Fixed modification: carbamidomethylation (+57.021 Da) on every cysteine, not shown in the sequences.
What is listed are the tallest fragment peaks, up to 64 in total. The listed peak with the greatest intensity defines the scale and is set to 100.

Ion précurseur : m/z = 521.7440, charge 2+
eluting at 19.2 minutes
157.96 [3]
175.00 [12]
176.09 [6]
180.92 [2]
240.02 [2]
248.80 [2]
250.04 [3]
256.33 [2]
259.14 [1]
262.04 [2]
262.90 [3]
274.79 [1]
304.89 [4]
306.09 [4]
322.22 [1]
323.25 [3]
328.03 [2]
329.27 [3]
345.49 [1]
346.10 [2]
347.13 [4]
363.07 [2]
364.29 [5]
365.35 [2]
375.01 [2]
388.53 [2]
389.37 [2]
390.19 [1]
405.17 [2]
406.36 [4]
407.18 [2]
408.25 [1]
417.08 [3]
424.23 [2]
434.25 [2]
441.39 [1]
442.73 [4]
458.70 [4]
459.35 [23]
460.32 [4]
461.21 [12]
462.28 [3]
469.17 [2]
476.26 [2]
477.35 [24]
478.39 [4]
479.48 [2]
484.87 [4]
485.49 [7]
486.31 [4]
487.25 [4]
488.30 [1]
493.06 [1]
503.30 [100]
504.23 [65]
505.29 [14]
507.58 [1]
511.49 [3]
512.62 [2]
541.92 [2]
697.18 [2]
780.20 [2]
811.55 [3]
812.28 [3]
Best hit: HPEIMEMR (0.95)
Calculated mass: 1041.4736 Da
Precursor error: -0.1 ppm
Explained intensity: 18%
Cleavages seen: 3 of 7
Protein match: Succinate--CoA ligase [ADP-forming] subunit beta (sucC, B2UMH5)
Position in protein: 233-240
Observed mass: 1041.473 Da
Order not fixed by the main ion series: H1-E3, M5-M7
Labelled peaks: y1+ 175.00, b3+ 364.29, b4+ 477.35, b4-H2O+ 459.35, b4-H2O+ 13C 460.32, b4+ 13C 478.39

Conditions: The specimen is from Akkermansia muciniphila ATCC BAA-835. Sample conditions: strain: Muc T (ATCC BAA-835); material: cells; genotype: wild type; medium: basal medium with 0.5% purified mucin; time: 15 h. Protein digestion was performed with trypsin. These are CID spectra acquired on LTQ Orbitrap. Fragments were measured at unit resolution, so match them within 0.5 m/z.